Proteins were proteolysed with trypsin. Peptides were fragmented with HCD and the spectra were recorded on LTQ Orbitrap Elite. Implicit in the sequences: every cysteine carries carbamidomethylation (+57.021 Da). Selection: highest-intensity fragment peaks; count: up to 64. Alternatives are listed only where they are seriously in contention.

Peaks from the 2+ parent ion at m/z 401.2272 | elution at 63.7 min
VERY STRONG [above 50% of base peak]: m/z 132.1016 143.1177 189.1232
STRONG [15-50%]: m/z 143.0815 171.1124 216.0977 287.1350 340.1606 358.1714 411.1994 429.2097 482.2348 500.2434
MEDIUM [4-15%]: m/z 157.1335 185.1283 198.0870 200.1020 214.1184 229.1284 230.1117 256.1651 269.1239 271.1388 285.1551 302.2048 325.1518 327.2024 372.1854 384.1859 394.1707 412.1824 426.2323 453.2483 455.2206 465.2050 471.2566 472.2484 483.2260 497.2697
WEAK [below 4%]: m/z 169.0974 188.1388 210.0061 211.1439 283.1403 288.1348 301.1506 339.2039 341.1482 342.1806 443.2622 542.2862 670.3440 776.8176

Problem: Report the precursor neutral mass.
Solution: First m/z − 1.00728, then × 2: 800.440 Da.

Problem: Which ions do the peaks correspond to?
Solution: y1 (132.1016), y2 (189.1232), y3 (302.2048), b2 (143.0815), b3 (230.1117), b4 (358.1714), b5 (429.2097), b6 (500.2434), b8 (670.3440), y2-H2O (171.1124), b4-H2O (340.1606), b4-NH3 (341.1482), b5-H2O (411.1994), b5-NH3 (412.1824), b6-H2O (482.2348), b6-NH3 (483.2260), a6 (472.2484), int AL-CO (157.1335), int AL (185.1283), int SQ-H2O (198.0870), int QA (200.1020), int SQ (216.0977), int AAL (256.1651), int ASQ-H2O (269.1239), int QAA (271.1388), int ASQ (287.1350)

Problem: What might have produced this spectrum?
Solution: AASQAALGL, 99%

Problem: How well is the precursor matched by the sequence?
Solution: Computed m/z 401.2269, giving +0.8 ppm error.

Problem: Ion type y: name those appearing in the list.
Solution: y1, y2 and y3.